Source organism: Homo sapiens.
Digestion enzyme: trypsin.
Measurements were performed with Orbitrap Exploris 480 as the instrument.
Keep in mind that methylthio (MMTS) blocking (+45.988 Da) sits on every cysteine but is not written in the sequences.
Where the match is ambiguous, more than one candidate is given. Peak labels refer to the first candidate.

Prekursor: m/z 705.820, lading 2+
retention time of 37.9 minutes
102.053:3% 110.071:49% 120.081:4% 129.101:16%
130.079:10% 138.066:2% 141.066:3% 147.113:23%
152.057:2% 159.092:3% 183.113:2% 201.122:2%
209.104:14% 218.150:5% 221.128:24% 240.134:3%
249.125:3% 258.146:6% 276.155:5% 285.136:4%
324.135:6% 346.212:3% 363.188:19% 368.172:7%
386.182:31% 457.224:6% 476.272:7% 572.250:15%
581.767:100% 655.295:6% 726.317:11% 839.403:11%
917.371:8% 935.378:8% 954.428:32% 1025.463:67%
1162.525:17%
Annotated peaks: 147.113 (y1) | 276.155 (y2) | 363.188 (y3) | 476.272 (y4) | 726.317 (y6) | 839.403 (y7) | 954.428 (y8) | 1025.463 (y9) | 1162.525 (y10) | 581.767 (y10²⁺) | 655.295 (y11²⁺) | 249.125 (b2) | 386.182 (b3) | 457.224 (b4) | 572.250 (b5) | 935.378 (b8) | 129.101 (y1-H2O) | 258.146 (y2-H2O) | 368.172 (b3-H2O) | 917.371 (b8-H2O) | 221.128 (a2) | 183.113 (LS-H2O internal) | 201.122 (LS internal) | 209.104 (HA internal) | 285.136 (FH internal) | 110.071 (Imm-H) | 120.081 (Imm-F)
Best candidate: TFHADICTLSEK [0.99]
Mods: only the fixed ones
Theoretical neutral mass: 1409.6319 Da
Matched intensity: 93%
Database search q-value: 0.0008
Protein match: Albumin (ALB, P02768)
Protein positions: 532-543
Species: Homo sapiens
Termini: one end was not made by the enzyme